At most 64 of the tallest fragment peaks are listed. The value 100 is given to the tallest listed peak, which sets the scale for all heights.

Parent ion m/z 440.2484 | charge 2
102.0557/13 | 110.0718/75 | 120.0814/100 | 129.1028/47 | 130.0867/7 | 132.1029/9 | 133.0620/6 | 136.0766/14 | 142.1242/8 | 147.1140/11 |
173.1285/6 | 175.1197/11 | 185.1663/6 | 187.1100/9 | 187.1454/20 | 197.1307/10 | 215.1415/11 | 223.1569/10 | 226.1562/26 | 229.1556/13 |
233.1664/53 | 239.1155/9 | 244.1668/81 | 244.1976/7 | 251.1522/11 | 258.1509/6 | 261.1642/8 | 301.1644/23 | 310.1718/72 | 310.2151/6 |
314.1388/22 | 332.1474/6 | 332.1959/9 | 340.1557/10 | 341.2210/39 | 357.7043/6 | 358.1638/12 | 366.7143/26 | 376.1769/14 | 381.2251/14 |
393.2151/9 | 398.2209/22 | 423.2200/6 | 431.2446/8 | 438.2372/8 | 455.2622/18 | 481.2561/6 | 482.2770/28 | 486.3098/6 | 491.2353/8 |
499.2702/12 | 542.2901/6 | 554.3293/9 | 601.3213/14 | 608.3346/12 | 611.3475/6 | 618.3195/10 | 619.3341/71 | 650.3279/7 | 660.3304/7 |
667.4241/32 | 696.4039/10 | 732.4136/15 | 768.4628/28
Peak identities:
110.0718,Imm-H
120.0814,Imm-F
129.1028,y1-H2O
130.0867,y1-NH3
147.1140,y1
223.1569,int. LH-CO
226.1562,y2-H2O
233.1664,a2
239.1155,int. HT
244.1668,y2
251.1522,int. LH
261.1642,b2
301.1644,y5-H2O^2
310.1718,y5^2
357.7043,y6-H2O^2
358.1638,int. HTH-H2O
366.7143,y6^2
376.1769,int. HTH
381.2251,y3
398.2209,b3
431.2446,parent-H2O^2
481.2561,b4-H2O
482.2770,y4
499.2702,b4
601.3213,y5-H2O
618.3195,b5-H2O
619.3341,y5
732.4136,y6
Candidate peptides:
#1 FLHTHPK | very strong
Formula: C42H62N12O9
Calculated monoisotopic mass: 878.4763 Da
Precursor mass error: +6.8 ppm
From protein: Fatty-acyl-CoA synthase (SAMN02745219_01463, A0A1M6FGX7)
Position in protein: 458-464
Peptide ends: one end was not made by the enzyme

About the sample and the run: The origin of the sample is Desulfofundulus sp. TPOSR. Recorded for this sample: strain: TPOSR (DSM 110707); genome: GCF_011393055.1; material: cells; time: mid-exponential phase. Cleaved with trypsin. Acquired on Orbitrap Exploris 480 with HCD.